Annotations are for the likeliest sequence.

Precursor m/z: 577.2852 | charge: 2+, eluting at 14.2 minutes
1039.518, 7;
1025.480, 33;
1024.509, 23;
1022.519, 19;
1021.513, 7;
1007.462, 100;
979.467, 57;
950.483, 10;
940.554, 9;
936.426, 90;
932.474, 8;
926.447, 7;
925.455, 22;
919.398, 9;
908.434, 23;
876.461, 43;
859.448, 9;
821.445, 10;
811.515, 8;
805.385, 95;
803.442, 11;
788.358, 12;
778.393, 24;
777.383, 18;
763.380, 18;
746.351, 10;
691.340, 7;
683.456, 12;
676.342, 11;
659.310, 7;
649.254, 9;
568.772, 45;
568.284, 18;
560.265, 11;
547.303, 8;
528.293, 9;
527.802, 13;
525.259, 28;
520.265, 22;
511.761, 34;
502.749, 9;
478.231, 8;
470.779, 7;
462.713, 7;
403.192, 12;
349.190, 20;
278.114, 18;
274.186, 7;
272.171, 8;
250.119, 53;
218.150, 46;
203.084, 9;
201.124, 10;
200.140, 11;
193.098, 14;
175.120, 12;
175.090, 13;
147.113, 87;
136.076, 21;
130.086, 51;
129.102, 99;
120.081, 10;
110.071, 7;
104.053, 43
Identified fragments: 1007.462 = b8, 129.102 = y1-H2O, 805.385 = b6, 936.426 = b7, 147.113 = y1, 979.467 = a8, 250.119 = a2, 130.086 = y1-NH3, 218.150 = y2, 568.772 = precursor-NH3^2, 104.053 = immonium M, 876.461 = y7, 908.434 = a7, 520.265 = y8^2, 136.076 = immonium Y, 349.190 = y3, 568.284 = precursor-H2O^2, 278.114 = b2, 763.380 = y6, 175.090 = internal MA-CO, 403.192 = b6^2, 788.358 = b6-NH3, 676.342 = b5, 200.140 = y2-H2O, 201.124 = y2-NH3, 746.351 = y6-NH3, 203.084 = internal MA, 919.398 = b7-NH3, 478.231 = y4, 547.303 = b4, 1021.513 = y8-H2O, 659.310 = b5-NH3, 1039.518 = y8
Ranked matches: {"NYIREEMAK": "highly likely"}
Mods: none
Monoisotopic mass: 1152.5597 Da
Intensity explained: 72%
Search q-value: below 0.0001
Protein: Orotate phosphoribosyltransferase (pyrE, F0RAL1)
Organism: Cellulophaga lytica
Neutral mass: 1152.556 Da
Residues the ladder does not order: none

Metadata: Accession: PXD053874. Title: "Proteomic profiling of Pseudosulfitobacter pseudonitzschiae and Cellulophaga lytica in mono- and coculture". Species in the dataset: Cellulophaga lytica and Pseudosulfitobacter pseudonitzschiae. Sample conditions: material: cells from agar colonies; medium: RMAR agar (1.2% agar). Proteolytic enzyme: trypsin. The instrument was Orbitrap Exploris 480, and the fragmentation method was HCD.